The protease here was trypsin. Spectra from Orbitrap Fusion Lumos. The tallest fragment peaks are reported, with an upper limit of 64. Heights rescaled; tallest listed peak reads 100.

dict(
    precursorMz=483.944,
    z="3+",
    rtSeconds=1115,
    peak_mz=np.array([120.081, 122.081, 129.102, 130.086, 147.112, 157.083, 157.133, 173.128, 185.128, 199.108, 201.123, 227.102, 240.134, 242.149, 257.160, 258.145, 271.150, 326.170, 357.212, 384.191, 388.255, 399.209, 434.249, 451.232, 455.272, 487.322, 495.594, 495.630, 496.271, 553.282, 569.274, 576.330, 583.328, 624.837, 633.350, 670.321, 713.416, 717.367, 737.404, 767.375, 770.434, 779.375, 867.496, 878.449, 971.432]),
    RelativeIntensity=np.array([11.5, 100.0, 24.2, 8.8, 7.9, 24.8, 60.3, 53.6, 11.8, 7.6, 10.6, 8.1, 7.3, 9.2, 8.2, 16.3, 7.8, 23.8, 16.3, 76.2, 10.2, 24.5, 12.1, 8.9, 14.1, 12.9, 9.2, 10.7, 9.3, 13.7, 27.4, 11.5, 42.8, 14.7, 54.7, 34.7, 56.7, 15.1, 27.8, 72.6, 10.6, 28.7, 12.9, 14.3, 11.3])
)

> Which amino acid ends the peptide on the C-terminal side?
The residue is lysine (K).

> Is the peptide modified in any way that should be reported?
No, none to report.

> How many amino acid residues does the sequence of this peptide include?
13 residues.

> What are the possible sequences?
ALNRQPGPEVLQK (high)

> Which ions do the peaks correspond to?
mz,ion
129.10,y1-H2O
130.09,y1-NH3
147.11,y1
157.13,a2
185.13,b2
257.16,y2-H2O
258.15,y2-NH3
326.17,int PEV
357.21,y6++
388.26,y3
399.21,int NRQ
434.25,y8++
455.27,b4
487.32,y4
576.33,y10++
583.33,b5
624.84,y11-NH3++
633.35,y11++
713.42,y6
737.40,b7
770.43,y7
867.50,y8

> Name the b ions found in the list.
b2, b4, b5 and b7.

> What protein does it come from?
Flagellar associated protein (SS50377_12676, V6LRH8), residues 779 to 791.